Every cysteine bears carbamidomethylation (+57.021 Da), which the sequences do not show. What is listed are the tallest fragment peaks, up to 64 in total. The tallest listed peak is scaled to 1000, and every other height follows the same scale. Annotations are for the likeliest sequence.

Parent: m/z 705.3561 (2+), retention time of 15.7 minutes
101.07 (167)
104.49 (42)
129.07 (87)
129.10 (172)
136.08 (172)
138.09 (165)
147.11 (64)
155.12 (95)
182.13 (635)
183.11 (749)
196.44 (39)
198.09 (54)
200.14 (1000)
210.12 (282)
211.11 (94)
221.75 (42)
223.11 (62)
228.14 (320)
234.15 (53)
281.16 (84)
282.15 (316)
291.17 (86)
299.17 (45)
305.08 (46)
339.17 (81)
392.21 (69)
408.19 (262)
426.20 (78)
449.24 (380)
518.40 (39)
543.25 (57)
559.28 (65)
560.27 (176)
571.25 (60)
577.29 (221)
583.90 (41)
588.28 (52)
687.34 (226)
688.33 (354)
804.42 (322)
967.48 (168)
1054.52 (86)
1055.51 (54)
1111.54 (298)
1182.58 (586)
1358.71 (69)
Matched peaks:
a2: 200.14
y12: 1182.58
y5: 449.24
b7-NH3: 688.33
y8: 804.42
b2: 228.14
b3-NH3: 282.15
y11: 1111.54
b2-H2O: 210.12
b7-H2O: 687.34
y6: 577.29
y6-NH3: 560.27
y1-H2O: 129.10
Y immonium: 136.08
y9: 967.48
a1: 101.07
b2-NH3: 211.11
internal AG: 129.07
y10: 1054.52
y3: 291.17
b3-H2O: 281.16
b4-NH3: 339.17
b5-NH3: 426.20
y4: 392.21
y6-H2O: 559.28
y1: 147.11
y2: 234.15
b6-H2O: 588.28
b3: 299.17
Best hit: QVAGSYVQQGTGSK
Probability: 99%
Competing matches: -
Formula: C59H96N18O22
Explained intensity: 71%
Backbone bonds with an ion: 11 of 13
From protein: Rab GDP dissociation inhibitor (SMACR_01701, A0A8S9A132)
Location: 110-123

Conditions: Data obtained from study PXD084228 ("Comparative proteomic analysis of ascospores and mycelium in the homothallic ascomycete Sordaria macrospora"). Derived from Sordaria macrospora. Mycelium (liquid SWG, 4 days) or ascospores (solid SWG, 9-12 days) ground in liquid nitrogen, lysed; 12% SDS-PAGE lanes cut into 6 slices, in-gel digestion, C18 STAGE tips; nanoLC C18 on Q Exactive HF, data-dependent top-10 HCD. Sample conditions: genotype: wild type; medium: SWG medium. The digestion used trypsin. The instrument was Q Exactive HF, and the fragmentation method was HCD.